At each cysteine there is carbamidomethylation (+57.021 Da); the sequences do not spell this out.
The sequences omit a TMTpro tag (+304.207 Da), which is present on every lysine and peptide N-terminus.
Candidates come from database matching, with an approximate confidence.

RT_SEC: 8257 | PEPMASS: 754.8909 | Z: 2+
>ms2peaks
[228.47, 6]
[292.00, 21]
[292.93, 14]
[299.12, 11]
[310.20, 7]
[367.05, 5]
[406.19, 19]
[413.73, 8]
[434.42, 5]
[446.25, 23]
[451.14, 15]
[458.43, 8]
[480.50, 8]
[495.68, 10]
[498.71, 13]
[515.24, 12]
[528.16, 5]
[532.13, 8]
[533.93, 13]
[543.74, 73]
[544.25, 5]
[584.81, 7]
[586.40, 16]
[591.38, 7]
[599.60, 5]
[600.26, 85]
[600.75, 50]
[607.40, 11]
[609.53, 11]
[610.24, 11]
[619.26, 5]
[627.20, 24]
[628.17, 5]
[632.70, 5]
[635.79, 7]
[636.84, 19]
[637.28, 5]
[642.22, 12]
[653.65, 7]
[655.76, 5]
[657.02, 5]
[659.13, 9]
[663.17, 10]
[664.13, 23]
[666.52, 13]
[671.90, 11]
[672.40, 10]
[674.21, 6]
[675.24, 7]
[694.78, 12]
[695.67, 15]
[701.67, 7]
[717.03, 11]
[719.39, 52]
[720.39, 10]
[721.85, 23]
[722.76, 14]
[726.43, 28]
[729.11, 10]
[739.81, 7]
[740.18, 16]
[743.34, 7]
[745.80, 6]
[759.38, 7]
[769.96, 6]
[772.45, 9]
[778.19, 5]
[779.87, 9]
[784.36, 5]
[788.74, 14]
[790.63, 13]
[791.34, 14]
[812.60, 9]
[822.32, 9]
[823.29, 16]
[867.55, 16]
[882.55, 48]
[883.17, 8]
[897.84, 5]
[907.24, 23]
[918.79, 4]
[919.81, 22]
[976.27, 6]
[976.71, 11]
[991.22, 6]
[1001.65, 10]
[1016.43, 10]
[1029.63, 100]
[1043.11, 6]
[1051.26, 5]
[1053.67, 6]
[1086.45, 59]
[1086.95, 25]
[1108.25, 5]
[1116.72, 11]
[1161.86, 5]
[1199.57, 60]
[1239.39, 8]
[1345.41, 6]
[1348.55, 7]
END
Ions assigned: 310.20 y2 | 627.20 y5 | 434.42 b1 | 719.39 b3 | 882.55 b4 | 1029.63 b5 | 1086.45 b6 | 1199.57 b7 | 610.24 y5-17 | 515.24 b2-18 | 406.19 a1 or y3-17 | 628.17 y5+i | 720.39 b3+i
Candidate sequences:
1) EVWYFGLQY | 99%
Monoisotopic mass: 1507.7672 Da | Explained intensity: 28% | Protein: Ezrin (Ezr, P26040) | Cleavage: one end was not made by the enzyme

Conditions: Material from Mus musculus was analysed. Experimental condition: material: retina; mixed conditions: nine mouse strains at 4, 12 and 18 months, both sexes, plus pooled carrier channel. The proteins underwent trypsin digestion. Fragmentation was carried out by CID, with Orbitrap Eclipse as the instrument. Fragment m/z values are accurate only to about 0.5.